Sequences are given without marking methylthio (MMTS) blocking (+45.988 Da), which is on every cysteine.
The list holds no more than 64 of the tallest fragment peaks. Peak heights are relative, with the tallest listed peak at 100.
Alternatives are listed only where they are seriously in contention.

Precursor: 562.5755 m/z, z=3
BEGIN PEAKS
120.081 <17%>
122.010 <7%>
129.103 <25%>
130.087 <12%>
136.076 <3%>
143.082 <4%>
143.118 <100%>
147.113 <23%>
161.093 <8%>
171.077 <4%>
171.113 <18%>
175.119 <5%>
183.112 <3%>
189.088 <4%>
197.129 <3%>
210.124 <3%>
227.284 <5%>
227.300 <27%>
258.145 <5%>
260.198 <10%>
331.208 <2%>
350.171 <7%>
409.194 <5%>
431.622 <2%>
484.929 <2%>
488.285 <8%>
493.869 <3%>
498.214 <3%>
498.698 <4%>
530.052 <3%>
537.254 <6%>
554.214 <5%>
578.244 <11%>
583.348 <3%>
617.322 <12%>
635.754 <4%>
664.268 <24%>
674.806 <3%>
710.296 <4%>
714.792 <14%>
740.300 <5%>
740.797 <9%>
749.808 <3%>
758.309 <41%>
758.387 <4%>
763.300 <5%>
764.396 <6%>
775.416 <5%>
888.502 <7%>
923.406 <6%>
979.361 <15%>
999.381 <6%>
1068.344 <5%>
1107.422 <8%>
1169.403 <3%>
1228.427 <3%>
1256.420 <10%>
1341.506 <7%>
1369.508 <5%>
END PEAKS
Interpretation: GLSTGDRPTCDQCLK, probability 0.99
Mods: only the fixed ones
Formula: C65H112N20O24S4
Monoisotopic mass: 1684.7041 Da
Precursor error: +0.3 ppm
Explained intensity: 57%
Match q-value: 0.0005
Protein match: Actin-related protein 2/3 complex subunit 5A (ARPC5A, Q9M117)
Protein positions: 93-107
Taxon: Arabidopsis thaliana
Order taken from the database: G1-L2, P8-D11
Ion assignments: y1-H2O (129.103), y1-NH3 (130.087), a2 (143.118), y1 (147.113), internal ST-CO (161.093), internal ST-H2O (171.077), b2 (171.113), internal ST (189.088), b3 (258.145), y2 (260.198), y3 (409.194), y4 (537.254), y9++ (578.244), y10++ (635.754), y11++ (664.268), y12++ (714.792), y13++ (758.309), y8 (999.381)

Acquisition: Species of origin: Arabidopsis thaliana. Sample conditions: strain: Col-0; material: seedlings, 7-day-old; extract: streptavidin pull-down of biotinylated proteins, on-bead trypsin digest. The digest was prepared with trypsin. The peptide ions were fragmented by HCD; the mass spectrometer was Orbitrap Exploris 480.